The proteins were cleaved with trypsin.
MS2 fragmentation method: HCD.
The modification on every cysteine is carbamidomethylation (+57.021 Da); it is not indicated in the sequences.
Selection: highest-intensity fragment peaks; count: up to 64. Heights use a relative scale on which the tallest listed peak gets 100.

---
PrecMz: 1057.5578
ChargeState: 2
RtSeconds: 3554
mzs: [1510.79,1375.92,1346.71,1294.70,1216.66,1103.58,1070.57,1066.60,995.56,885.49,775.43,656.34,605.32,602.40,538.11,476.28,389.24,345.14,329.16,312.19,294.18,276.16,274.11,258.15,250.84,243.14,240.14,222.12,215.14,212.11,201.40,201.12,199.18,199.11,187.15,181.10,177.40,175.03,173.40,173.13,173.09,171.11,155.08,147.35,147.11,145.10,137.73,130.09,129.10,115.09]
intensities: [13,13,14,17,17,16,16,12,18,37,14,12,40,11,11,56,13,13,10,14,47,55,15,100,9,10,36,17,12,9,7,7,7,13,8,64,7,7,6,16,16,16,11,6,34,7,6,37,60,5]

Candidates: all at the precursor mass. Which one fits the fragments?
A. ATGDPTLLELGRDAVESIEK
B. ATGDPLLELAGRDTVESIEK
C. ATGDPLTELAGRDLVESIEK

Best fit: A
Matched b and y ions stand at 11 for A, 8 for B and 9 for C.

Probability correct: 99%
What each peak is: {"y1": 147.11, "y2": 276.16, "y3": 389.24, "y4": 476.28, "y5": 605.32, "y7": 775.43, "y10": 1103.58, "y11": 1216.66, "y16^2": 885.49, "b2": 173.09, "b4": 345.14, "y1-H2O": 129.10, "y1-NH3": 130.09, "y2-H2O": 258.15, "b2-H2O": 155.08, "b3-H2O": 212.11, "a2": 145.10, "int LG": 171.11, "int SI-CO": 173.13, "int PT-H2O": 181.10, "int TL-CO": 187.15, "int PT": 199.11, "int SI": 201.12, "int TL": 215.14, "int LE": 243.14, "int TGD": 274.11, "int GRD": 329.16}